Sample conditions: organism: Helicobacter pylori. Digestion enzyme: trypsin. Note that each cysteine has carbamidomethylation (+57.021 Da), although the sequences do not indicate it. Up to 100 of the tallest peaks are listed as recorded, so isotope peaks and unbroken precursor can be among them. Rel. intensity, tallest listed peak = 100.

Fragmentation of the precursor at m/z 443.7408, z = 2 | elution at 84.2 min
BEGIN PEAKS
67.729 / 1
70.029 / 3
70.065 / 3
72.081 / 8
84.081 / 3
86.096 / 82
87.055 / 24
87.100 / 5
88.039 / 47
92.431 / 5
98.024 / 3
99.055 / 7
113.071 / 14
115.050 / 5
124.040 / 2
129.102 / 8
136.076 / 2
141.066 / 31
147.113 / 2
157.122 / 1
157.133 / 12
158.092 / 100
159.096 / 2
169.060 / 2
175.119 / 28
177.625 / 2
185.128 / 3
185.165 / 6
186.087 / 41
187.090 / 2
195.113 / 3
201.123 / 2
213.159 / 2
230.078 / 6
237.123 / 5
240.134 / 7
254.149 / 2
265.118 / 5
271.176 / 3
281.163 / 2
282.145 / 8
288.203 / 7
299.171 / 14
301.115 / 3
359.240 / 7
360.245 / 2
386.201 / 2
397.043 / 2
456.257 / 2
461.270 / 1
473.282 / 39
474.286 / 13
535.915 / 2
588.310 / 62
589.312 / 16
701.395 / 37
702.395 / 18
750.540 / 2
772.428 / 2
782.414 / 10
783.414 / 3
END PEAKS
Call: NALDNALR [secure]
Elemental formula: C36H63N13O13
Monoisotopic mass: 885.4668 Da
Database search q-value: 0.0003
Annotated peaks:
imm. L/I 86.096
a1 87.055
imm. L/I 13C 87.100
imm. D 88.039
int. AL-CO 157.133
a2 158.092
a2 13C 159.096
b2-NH3 169.060
y1 175.119
int. AL 185.128
b2 186.087
b2 13C 187.090
int. DN 230.078
a3 271.176
b3-H2O 281.163
b3-NH3 282.145
y2 288.203
b3 299.171
int. DNA 301.115
y3 359.240
y3 13C 360.245
y4-NH3 456.257
y4 473.282
y4 13C 474.286
y5 588.310
y5 13C 589.312
y6 701.395
y6 13C 702.395
y7 772.428